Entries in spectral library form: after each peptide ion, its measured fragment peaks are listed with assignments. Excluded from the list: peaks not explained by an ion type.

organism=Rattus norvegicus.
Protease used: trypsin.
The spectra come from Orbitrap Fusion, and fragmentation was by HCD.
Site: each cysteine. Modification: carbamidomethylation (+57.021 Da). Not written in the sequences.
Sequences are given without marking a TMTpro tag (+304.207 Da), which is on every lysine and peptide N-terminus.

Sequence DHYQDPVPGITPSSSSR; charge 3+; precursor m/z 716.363
136.076 24 imm. Y
155.081 14 internal-PG
175.119 6 y1+
185.092 3 internal-PS
244.093 5 internal-QD
268.165 7 internal-PGI
279.154 19 b2++
305.214 5 cleaved tag
310.654 2 y6++
341.145 2 internal-QDP
351.202 7 internal-PVPG
360.685 13 b3++
369.213 4 internal-PGIT
392.246 3 a1+
407.156 6 internal-YQD
420.241 22 b1+
424.714 17 b4++
473.222 13 b5-H2O++
473.715 7 b5-NH3++
482.228 100 b5++
494.756 5 y10++
523.247 3 y5+
529.305 9 a2+
530.754 11 b6++
539.289 2 b2-H2O+
544.214 2 internal-HYQD
557.300 42 b2+
580.287 2 b7++
603.273 7 y6-NH3+
620.299 30 y6+
692.368 7 a3+
720.363 14 b3+
721.347 13 y7+
834.431 5 y8+
848.422 6 b4+
891.453 14 y9+
963.448 18 b5+
970.494 4 y10-H2O+
971.483 4 y10-NH3+
988.505 82 y10+
1087.572 3 y11+
1184.626 11 y12+
Assignment confidence: confident

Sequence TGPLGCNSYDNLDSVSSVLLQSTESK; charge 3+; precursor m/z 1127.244
136.076 9 imm. Y
274.139 13 internal-SVS
305.214 48 cleaved tag
406.262 29 b1+
451.320 100 y1+
463.283 9 b2+
538.352 29 y2+
667.394 17 y3+
673.421 21 b4+
730.438 8 b5+
768.444 13 y4+
826.449 9 y13-NH3++
855.477 14 y5+
890.475 13 b6+
892.482 46 y14++
1004.516 10 b7+
1091.543 8 b8+
1096.614 9 y7+
1254.607 16 b9+
1369.629 10 b10+
Assignment confidence: confident

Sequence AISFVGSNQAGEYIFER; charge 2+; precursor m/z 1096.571
120.081 8 imm. F
136.076 6 imm. Y
158.092 4 y1-NH3+
175.119 42 y1+
277.118 4 internal-FE
305.214 32 cleaved tag
348.256 33 a1+
376.251 100 b1+
434.203 7 y3-NH3+
451.230 11 y3+
461.340 11 a2+
489.335 37 b2+
548.372 9 a3+
558.357 6 b3-H2O+
564.313 6 y4+
576.367 30 b3+
695.441 8 a4+
705.424 9 b4-H2O+
723.435 23 b4+
727.376 19 y5+
794.508 5 a5+
822.504 17 b5+
879.527 7 b6+
913.441 9 y7+
984.477 5 y8+
1112.537 5 y9+
1226.576 4 y10+
1370.632 15 y12+
1469.700 5 y13+
Assignment confidence: confident

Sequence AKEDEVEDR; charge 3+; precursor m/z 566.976
158.092 8 y1-NH3+
175.119 100 y1+
273.119 7 y2-NH3+
290.146 50 y2+
305.214 12 cleaved tag
348.257 7 a1+
376.251 11 b1+
419.188 6 y3+
469.302 6 b3++
518.256 14 y4+
526.815 15 b4++
591.336 29 b5++
629.288 9 y5-H2O+
640.870 10 b6++
647.299 42 y5+
705.391 6 b7++
762.326 11 y6+
Assignment confidence: confident